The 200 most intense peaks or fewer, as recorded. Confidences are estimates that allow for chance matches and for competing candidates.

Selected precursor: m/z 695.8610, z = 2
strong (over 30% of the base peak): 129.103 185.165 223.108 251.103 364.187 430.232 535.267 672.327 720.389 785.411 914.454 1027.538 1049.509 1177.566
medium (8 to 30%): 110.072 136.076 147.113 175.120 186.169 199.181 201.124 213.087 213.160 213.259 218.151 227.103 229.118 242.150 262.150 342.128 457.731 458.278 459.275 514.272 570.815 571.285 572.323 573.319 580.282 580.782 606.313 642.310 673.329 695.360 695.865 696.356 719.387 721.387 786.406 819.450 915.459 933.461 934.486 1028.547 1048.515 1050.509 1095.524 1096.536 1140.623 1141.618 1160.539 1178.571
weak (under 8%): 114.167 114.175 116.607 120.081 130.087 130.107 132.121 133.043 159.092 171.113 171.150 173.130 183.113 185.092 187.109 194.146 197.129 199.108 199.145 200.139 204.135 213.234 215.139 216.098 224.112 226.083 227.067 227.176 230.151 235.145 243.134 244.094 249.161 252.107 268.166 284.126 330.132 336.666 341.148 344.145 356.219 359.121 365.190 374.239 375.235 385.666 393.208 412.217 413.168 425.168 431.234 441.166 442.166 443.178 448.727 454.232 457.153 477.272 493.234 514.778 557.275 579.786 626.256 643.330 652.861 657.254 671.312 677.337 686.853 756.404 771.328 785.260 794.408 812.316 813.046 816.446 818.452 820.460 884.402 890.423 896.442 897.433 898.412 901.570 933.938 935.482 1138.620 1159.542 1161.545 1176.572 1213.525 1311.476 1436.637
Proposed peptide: SYLIEIHC[+57.0215]ISR
Estimated probability: 99%
Modifications: carbamidomethylation on C8; Calculated mass: 1389.7075 Da; Backbone bonds with an ion: 9 of 10; Taxon: Danio rerio; Observed mass: 1389.707 Da
What each peak is:
175.120: y(1)
262.150: y(2)
375.235: y(3)
535.267: y(4)
672.327: y(5)
336.666: y(5)²⁺
785.411: y(6)
393.208: y(6)²⁺
914.454: y(7)
457.731: y(7)²⁺
1027.538: y(8)
514.272: y(8)²⁺
1140.623: y(9)
570.815: y(9)²⁺
251.103: b(2)
364.187: b(3)
477.272: b(4)
606.313: b(5)
896.442: y(7)-H2O
897.433: y(7)-NH3
448.727: y(7)-H2O²⁺
223.108: a(2)
686.853: precursor-H2O²⁺
695.865: precursor²⁺
173.130: IS-CO internal
183.113: IS-H2O internal
199.181: LI-CO internal
201.124: IS internal
215.139: IE-CO internal
227.176: LI internal
243.134: IE internal
356.219: LIE internal
110.072: imm H
133.043: imm C(cam)
136.076: imm Y
224.112: a(2) 13C
252.107: b(2) 13C
365.190: b(3) 13C
514.778: y(8)²⁺ 13C
673.329: y(5) 13C
915.459: y(7) 13C
1028.547: y(8) 13C
1141.618: y(9) 13C

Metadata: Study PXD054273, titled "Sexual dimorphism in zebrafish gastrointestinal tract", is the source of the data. The sample analysed here came from Danio rerio. Experimental condition: material: gastrointestinal tract. Protease for the digest: trypsin. Tandem mass spectra were obtained on Q Exactive HF by means of HCD fragmentation.